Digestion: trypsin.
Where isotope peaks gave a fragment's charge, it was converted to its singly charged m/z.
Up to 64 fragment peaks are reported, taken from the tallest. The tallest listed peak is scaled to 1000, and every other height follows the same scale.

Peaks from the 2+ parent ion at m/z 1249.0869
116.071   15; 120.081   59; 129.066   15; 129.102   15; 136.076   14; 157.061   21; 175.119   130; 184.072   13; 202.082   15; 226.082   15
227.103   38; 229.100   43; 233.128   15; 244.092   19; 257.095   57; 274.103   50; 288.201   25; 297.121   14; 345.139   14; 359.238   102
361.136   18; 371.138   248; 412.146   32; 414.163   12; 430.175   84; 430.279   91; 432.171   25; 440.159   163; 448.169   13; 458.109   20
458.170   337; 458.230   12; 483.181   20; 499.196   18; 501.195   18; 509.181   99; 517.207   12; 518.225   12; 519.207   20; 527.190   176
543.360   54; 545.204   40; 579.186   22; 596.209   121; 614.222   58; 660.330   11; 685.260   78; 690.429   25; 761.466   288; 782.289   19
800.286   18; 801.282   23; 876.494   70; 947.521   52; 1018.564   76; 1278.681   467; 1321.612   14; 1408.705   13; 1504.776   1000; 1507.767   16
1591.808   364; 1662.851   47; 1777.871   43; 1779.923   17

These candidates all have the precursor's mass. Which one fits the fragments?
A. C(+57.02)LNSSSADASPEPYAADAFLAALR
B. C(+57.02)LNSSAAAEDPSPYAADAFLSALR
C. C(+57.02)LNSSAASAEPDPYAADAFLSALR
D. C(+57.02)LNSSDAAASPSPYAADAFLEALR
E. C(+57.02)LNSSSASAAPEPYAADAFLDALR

Which one? A, C(+57.02)LNSSSADASPEPYAADAFLAALR.

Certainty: 99%
Ions assigned: y1 (175.119), y2 (288.201), y3 (359.238), y4 (430.279), y5 (543.360), y6 (690.429), y7 (761.466), y8 (876.494), y9 (947.521), y10 (1018.564), y12 (1278.681), y14 (1504.776), y15 (1591.808), y16 (1662.851), y17 (1777.871), b3-NH3 (371.138), b4-NH3 (458.170), b5-NH3 (545.204), internal NS-H2O (184.072), internal NS (202.082), internal PE (227.103), internal SAD (274.103), internal SADA (345.139), internal SSAD (361.136), internal PYAAD (518.225), Imm-F (120.081), Imm-Y (136.076)